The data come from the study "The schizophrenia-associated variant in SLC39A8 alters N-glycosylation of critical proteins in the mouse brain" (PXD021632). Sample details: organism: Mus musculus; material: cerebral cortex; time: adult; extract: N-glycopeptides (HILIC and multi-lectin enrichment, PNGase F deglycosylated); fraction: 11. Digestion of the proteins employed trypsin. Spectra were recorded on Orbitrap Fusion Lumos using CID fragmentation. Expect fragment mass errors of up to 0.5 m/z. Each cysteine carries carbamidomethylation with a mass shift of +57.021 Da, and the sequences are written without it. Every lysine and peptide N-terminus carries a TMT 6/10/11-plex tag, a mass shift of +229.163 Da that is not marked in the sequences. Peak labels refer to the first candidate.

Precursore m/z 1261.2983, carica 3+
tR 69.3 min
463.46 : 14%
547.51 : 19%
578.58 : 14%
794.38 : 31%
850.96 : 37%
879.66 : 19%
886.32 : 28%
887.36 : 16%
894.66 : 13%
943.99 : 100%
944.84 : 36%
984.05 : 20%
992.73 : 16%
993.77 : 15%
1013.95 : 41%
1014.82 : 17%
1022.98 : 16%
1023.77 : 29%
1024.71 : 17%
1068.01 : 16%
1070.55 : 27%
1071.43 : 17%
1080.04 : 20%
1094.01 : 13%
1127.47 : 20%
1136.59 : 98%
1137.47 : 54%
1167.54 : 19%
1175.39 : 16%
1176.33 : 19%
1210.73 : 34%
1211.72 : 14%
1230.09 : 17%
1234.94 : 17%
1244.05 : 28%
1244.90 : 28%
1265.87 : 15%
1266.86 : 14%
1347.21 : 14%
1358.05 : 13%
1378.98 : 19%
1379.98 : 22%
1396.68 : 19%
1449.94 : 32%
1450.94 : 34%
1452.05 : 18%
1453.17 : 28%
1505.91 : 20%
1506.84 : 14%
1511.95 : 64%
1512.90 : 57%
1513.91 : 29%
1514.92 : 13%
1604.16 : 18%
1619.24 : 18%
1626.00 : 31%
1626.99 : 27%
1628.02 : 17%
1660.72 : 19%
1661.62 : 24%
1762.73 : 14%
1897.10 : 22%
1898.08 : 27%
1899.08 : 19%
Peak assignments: 463.46 is y2+ +SK, 578.58 is y3+ +D, 879.66 is y5+ +WD, 992.73 is y6+ +L, 1511.95 is y10+, 1626.00 is y11+ +N, 1897.10 is y14+ +GTL, 1167.54 is y18++, 547.51 is b3+ +TTD, 894.66 is b6+ +SFL, 1023.77 is b7+ +E, 1265.87 is b9+ +IE, 1378.98 is b10+ +L, 1449.94 is b11+ +A, 794.38 is b12++ +H, 850.96 is b13++ +L, 886.32 is b14++ +A, 1022.98 is b17++ +N[Deamidated]GT, 1660.72 is b27++, 1013.95 is b17-H2O++, 1127.47 is b19-H2O++, 1136.59 is b19++ or b8+, 1024.71 is b7+ 13C, 1266.86 is b9+ 13C, 1450.94 is b11+ 13C, 1512.90 is y10+ 13C, 1626.99 is y11+ 13C, 1898.08 is y14+ 13C
Ranked matches:
#1 TTDSFLEIELAHLAN[Deamidated]GTLNPYCVLWDDSK (prob. 25%)
Measured neutral mass: 3780.873 Da